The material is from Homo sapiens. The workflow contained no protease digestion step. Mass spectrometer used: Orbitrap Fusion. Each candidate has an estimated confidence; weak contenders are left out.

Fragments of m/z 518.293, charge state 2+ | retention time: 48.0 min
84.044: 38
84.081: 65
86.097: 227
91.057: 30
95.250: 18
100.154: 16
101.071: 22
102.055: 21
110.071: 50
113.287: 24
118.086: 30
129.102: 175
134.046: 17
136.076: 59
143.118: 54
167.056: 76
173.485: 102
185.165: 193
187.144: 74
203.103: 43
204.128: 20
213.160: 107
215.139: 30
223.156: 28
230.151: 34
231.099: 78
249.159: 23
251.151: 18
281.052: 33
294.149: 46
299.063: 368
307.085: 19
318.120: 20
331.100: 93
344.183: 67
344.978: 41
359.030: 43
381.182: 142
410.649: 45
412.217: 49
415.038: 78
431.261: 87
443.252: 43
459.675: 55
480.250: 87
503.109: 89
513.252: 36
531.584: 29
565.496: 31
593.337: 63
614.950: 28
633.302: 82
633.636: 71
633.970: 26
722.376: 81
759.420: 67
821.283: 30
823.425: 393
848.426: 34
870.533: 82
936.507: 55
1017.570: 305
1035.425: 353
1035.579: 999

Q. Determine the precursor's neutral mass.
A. 1034.571 Da, obtained as 2 × (m/z − 1.00728).

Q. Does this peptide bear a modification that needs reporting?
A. Yes, it is modified: oxidation on M9.

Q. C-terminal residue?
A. Methionine [M].

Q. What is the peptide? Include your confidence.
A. {"VLTELVSKM(+15.99)": 0.99}

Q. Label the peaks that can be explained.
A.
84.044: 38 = imm. E-H2O
84.081: 65 = imm. K-NH3
86.097: 227 = imm. L/I
91.057: 30 = ?
95.250: 18 = ?
100.154: 16 = ?
101.071: 22 = ?
102.055: 21 = imm. E
110.071: 50 = ?
113.287: 24 = ?
118.086: 30 = ?
129.102: 175 = ?
134.046: 17 = ?
136.076: 59 = ?
143.118: 54 = ?
167.056: 76 = ?
173.485: 102 = ?
185.165: 193 = a2
187.144: 74 = ?
203.103: 43 = ?
204.128: 20 = ?
213.160: 107 = b2
215.139: 30 = ?
223.156: 28 = ?
230.151: 34 = y2-CH4SO
231.099: 78 = ?
249.159: 23 = ?
251.151: 18 = ?
281.052: 33 = ?
294.149: 46 = y2
299.063: 368 = ?
307.085: 19 = ?
318.120: 20 = ?
331.100: 93 = ?
344.183: 67 = LTE internal
344.978: 41 = ?
359.030: 43 = ?
381.182: 142 = y3
410.649: 45 = ?
412.217: 49 = y7^2+
415.038: 78 = ?
431.261: 87 = ?
443.252: 43 = b4
459.675: 55 = ?
480.250: 87 = y4
503.109: 89 = ?
513.252: 36 = ?
531.584: 29 = ?
565.496: 31 = ?
593.337: 63 = y5
614.950: 28 = ?
633.302: 82 = ?
633.636: 71 = ?
633.970: 26 = ?
722.376: 81 = y6
759.420: 67 = ?
821.283: 30 = ?
823.425: 393 = y7
848.426: 34 = ?
870.533: 82 = b8
936.507: 55 = y8
1017.570: 305 = ?
1035.425: 353 = ?
1035.579: 999 = prec